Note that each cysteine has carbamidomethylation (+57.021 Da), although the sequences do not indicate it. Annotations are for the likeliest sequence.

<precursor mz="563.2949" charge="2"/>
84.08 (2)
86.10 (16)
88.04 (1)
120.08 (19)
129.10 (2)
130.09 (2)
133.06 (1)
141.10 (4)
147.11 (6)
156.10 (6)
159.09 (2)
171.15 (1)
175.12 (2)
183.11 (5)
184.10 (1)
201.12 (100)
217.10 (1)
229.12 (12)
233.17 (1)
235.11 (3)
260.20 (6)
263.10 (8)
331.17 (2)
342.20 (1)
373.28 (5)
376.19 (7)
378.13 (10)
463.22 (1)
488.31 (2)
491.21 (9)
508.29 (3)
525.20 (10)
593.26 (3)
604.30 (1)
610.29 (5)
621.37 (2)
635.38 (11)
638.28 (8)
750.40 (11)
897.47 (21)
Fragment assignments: 147.11 y(1) +K, 260.20 y(2) +I, 373.28 y(3) +L, 488.31 y(4) +D, 635.38 y(5) +F, 750.40 y(6) +D, 897.47 y(7) +F, 229.12 b(2) +DI, 376.19 b(3) +F, 491.21 b(4) +D, 638.28 b(5) +F, 129.10 y(1)-H2O, 130.09 y(1)-NH3, 88.04 a(1), 201.12 a(2), 463.22 a(4), 610.29 a(5), 235.11 int FD-CO, 263.10 int FD, 342.20 int DLI, 378.13 int DFD, 525.20 int FDFD, 84.08 immonium K-NH3, 86.10 immonium L/I, 120.08 immonium F
Match: DIFDFDLIK
Probability correct: 99%
Other possibilities: n/a
Modifications: none
Chemical formula: C54H80N10O16
Calculated mass: 1124.5754 Da
Share of listed intensity explained: 89%
Bonds covered: 7 of 8
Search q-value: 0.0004
Observed mass: 1124.575 Da
Stretches of unproven order: D1-I2

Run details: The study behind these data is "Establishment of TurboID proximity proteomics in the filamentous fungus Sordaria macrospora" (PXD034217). Sample source (organism): Sordaria macrospora. Sample conditions: material: mycelium; medium: Sordaria Westergaard's medium with 50 nM biotin and 40 mg/L arginine; time: 4 days growth; treatment: biotin boost 10 µM, 30 min; extract: biotin affinity purification (Strep-Tactin). Proteolysis: trypsin. The mass spectrometer was Q Exactive HF. Where isotope peaks gave a fragment's charge, it was converted to its singly charged m/z.